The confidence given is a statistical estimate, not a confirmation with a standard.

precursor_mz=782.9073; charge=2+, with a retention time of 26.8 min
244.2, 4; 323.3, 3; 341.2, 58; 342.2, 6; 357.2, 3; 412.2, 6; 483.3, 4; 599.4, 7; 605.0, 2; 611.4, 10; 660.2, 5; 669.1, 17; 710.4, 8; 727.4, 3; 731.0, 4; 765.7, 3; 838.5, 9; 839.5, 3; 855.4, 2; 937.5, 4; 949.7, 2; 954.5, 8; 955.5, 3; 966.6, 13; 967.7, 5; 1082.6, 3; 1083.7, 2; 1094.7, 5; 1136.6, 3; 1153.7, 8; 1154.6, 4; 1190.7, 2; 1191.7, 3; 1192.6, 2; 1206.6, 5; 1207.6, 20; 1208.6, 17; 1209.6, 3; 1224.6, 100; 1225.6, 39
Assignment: DIQNQQQVQAAPPK (very high)
Mods: none | Backbone bonds with an ion: 11 of 13 | Protein match: Zinc-ribbon domain-containing protein (SAMN02745229_02999, A0A1M6AQR2) | Position in protein: 5-18 | Measured neutral mass: 1563.800 Da | Residues the ladder does not order: D1-I2, P13-K14
Ions assigned:
244.2  y2+ +PK
341.2  y3+ +P
412.2  y4+ +A
483.3  y5+ +A
611.4  y6+ +Q
710.4  y7+ +V
838.5  y8+ +Q
966.6  y9+ +Q
1094.7  y10+ +Q
1208.6  y11+ +N
669.1  y12++ +Q
357.2  b3+ +DIQ
599.4  b5+ +NQ
727.4  b6+ +Q
855.4  b7+ +Q
954.5  b8+ +V
1082.6  b9+ +Q
1153.7  b10+ +A
1224.6  b11+ +A
323.3  y3-H2O+
949.7  y9-NH3+
1190.7  y11-H2O+
1191.7  y11-NH3+
937.5  b8-NH3+
1136.6  b10-NH3+
1206.6  b11-H2O+
1207.6  b11-NH3+
839.5  y8+ M+1
955.5  b8+ M+1
967.7  y9+ M+1
1083.7  b9+ M+1
1154.6  b10+ M+1
1192.6  y11-NH3+ M+1
1209.6  y11+ M+1
1225.6  b11+ M+1

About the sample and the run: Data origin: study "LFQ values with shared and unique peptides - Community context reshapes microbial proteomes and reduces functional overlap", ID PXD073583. Sample details: medium: YCFA medium. enzyme=trypsin. Fragmentation technique: CID. The fragment scans are low resolution (about ±0.5 m/z).